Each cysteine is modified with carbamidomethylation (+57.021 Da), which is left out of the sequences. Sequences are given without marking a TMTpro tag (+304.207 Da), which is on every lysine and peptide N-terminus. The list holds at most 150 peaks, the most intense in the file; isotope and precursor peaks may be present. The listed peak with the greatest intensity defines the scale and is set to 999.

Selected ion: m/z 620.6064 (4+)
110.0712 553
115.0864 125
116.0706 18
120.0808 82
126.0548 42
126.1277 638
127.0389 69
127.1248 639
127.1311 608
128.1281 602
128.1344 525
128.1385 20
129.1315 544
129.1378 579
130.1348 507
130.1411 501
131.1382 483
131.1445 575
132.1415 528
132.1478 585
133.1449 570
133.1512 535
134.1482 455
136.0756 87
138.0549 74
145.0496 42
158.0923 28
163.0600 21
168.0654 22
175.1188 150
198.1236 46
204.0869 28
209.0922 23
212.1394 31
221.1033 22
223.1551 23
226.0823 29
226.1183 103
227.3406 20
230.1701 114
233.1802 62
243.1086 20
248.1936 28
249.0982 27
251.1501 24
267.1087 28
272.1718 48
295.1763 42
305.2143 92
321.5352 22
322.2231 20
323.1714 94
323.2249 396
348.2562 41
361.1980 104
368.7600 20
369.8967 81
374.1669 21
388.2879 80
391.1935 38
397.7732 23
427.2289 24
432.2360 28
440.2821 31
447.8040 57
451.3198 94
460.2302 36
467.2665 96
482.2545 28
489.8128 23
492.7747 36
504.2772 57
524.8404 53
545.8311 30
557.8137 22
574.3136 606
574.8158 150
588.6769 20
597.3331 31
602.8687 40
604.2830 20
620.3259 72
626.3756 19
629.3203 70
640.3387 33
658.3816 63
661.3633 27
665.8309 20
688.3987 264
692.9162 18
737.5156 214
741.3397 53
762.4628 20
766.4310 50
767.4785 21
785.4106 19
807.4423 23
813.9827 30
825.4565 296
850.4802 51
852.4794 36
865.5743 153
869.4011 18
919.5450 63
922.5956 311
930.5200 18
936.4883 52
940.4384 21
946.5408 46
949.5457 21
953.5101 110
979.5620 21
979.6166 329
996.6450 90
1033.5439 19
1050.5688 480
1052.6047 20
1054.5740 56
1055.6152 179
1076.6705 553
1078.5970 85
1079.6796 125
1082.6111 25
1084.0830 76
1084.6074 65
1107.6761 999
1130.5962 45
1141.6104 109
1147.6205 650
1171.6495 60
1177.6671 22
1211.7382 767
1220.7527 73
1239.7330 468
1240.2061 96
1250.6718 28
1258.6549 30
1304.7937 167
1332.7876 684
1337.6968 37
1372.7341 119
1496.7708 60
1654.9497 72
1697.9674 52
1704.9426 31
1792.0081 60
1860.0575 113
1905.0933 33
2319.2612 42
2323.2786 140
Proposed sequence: KQNQPQPPQHLALSER
P(correct): 99%
Modifications: only the fixed ones | Elemental formula: C96[13C]14H181N29[15N]4O31 | Explained intensity: 71% | Organism: Rattus norvegicus | Order taken from the database: S14-E15
Fragment annotation: 110.07 (immonium H), 126.13 (reporter), 127.12 (reporter), 127.13 (reporter), 128.13 (reporter), 128.13 (reporter), 128.14 (reporter), 129.13 (reporter), 129.14 (reporter), 130.13 (reporter), 130.14 (reporter), 131.14 (reporter), 131.14 (reporter), 132.14 (reporter), 132.15 (reporter), 133.14 (reporter), 133.15 (reporter), 134.15 (reporter), 158.09 (y1-NH3), 175.12 (y1), 198.12 (internal QP-CO), 223.16 (internal HL-CO), 226.12 (internal QP), 243.11 (internal QN), 251.15 (internal HL), 305.21 (tag ion), 323.17 (internal PQP), 374.17 (y3-NH3), 391.19 (y3), 460.23 (internal PPQH), 504.28 (y4), 545.83 (b4-NH3²⁺), 574.31 (y10²⁺), 574.82 (y10²⁺ iso1), 602.87 (b5²⁺), 658.38 (b6-NH3²⁺), 688.40 (y6), 737.52 (b1), 807.44 (y7-H2O), 825.46 (y7), 865.57 (b2), 936.49 (y8-NH3), 953.51 (y8), 979.56 (b12-H2O²⁺), 979.62 (b3), 1033.54 (y9-NH3), 1050.57 (y9), 1079.68 (a4), 1107.68 (b4), 1130.60 (y10-NH3), 1147.62 (y10), 1240.21 (parent²⁺), 1258.65 (y11-NH3), 1304.79 (a6), 1332.79 (b6), 1372.73 (y12), 1654.95 (b9), 1792.01 (b10), 1905.09 (b11)

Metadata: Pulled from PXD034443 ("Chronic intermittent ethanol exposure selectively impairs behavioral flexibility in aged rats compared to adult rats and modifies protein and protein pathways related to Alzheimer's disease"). The sample analysed here came from Rattus norvegicus. Recorded for this sample: material: hippocampus; time: young adult (8 weeks old at start); tmt mix: ethanol gavage and water gavage rats; fraction: 7. For digestion, trypsin was used. Instrument for these spectra: Q Exactive HF.